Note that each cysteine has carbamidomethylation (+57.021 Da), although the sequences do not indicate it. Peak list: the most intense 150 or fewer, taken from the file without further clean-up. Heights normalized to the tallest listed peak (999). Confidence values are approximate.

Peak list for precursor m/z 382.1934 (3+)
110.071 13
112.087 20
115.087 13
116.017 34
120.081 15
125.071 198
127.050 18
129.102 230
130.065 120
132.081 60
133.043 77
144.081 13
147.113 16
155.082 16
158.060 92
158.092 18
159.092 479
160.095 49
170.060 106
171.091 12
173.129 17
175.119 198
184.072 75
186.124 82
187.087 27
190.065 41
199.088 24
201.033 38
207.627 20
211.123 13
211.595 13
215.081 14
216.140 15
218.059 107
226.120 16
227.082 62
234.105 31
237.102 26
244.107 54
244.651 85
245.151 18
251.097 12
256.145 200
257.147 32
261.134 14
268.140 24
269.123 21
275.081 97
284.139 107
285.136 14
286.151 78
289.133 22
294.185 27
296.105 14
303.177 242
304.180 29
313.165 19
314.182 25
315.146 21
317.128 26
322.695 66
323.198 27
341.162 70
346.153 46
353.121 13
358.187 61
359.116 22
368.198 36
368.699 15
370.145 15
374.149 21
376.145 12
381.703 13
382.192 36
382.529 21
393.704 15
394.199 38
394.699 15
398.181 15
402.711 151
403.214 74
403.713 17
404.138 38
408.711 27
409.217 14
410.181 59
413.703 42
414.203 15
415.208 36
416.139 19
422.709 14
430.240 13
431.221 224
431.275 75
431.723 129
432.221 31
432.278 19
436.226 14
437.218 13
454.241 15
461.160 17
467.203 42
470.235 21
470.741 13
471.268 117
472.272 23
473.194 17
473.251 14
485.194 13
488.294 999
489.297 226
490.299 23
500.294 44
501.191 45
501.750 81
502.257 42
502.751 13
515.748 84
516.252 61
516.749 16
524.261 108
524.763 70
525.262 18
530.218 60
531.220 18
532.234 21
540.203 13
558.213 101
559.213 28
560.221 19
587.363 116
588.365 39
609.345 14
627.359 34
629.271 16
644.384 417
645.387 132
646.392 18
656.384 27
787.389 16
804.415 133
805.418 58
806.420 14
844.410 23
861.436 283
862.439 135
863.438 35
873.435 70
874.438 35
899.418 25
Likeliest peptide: PWGCGVGKQR
Estimated probability: 99%
Modified residues: only the fixed ones; Molecular formula: C49H77N17O13S; Calculated mass: 1143.5607 Da; Residues the ladder does not order: none
Interpreted peaks: 112.087: immonium R-NH3, 133.043: immonium C(cam), 158.092: y(1)-NH3, 159.092: immonium W, 160.095: immonium W 13C, 175.119: y(1), 186.124: GK internal, 190.065: GC-CO internal, 207.627: y(3)-NH3++, 216.140: y(3)++, 218.059: GC internal, 244.107: WG internal, 244.651: y(4)++, 245.151: y(4)++ 13C, 256.145: a(2), 257.147: a(2) 13C, 275.081: GCG internal, 284.139: b(2), 286.151: y(2)-NH3, 294.185: y(5)++, 303.177: y(2), 304.180: y(2) 13C, 313.165: a(3), 314.182: y(6)-NH3++, 317.128: CGV internal, 322.695: y(6)++, 323.198: y(6)++ 13C, 341.162: b(3), 374.149: GCGV internal, 382.192: precursor+++, 382.529: precursor+++ 13C, 394.199: y(7)-NH3++, 394.699: y(7)-NH3++ 13C, 402.711: y(7)++, 403.214: y(7)++ 13C, 403.713: y(7)++ 13C2, 404.138: WGC internal, 422.709: y(8)-NH3++, 431.221: y(8)++, 431.275: y(3), 431.723: y(8)++ 13C, 432.221: y(8)++ 13C2, 432.278: y(3) 13C, 461.160: WGCG internal, 471.268: y(4)-NH3, 472.272: y(4)-NH3 13C, 473.194: a(4), 488.294: y(4), 489.297: y(4) 13C, 490.299: y(4) 13C2, 501.191: b(4), 515.748: y(9)-NH3++, 516.252: y(9)-NH3++ 13C, 516.749: y(9)-NH3++ 13C2, 524.261: y(9)++, 524.763: y(9)++ 13C, 525.262: y(9)++ 13C2, 530.218: a(5), 531.220: a(5) 13C, 540.203: b(5)-H2O, 558.213: b(5), 559.213: b(5) 13C, 560.221: b(5) 13C2, 587.363: y(5), 588.365: y(5) 13C, 627.359: y(6)-NH3, 644.384: y(6), 645.387: y(6) 13C, 646.392: y(6) 13C2, 787.389: y(7)-NH3, 804.415: y(7), 805.418: y(7) 13C, 806.420: y(7) 13C2, 844.410: y(8)-NH3, 861.436: y(8), 862.439: y(8) 13C, 863.438: y(8) 13C2

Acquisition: Sample conditions: run type: standard. The spectra were recorded with HCD fragmentation. The peptides are synthetic standards.